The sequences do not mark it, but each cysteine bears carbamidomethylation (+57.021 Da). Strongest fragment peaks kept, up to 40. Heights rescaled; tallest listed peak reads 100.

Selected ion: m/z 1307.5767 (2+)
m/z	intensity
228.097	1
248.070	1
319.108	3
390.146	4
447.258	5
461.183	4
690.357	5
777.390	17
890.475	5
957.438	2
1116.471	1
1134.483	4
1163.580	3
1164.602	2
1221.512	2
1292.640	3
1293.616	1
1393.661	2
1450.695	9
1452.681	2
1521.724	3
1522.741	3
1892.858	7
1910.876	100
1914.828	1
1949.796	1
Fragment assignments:
1134.48,y9
1116.47,y9-18
1221.51,b11-18
Leading candidate: QGM[Oxidation]ANSISM[Oxidation]TWQLLCDEHGFTR
Confidence: 60%
Measured neutral mass: 2613.139 Da

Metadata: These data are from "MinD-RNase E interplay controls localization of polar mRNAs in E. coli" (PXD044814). The sample comes from Escherichia coli. Protease: trypsin. Instrument of acquisition: Q Exactive Plus. These are deconvoluted peaks, so an ion of higher charge, the precursor included, can appear at its 1+ m/z.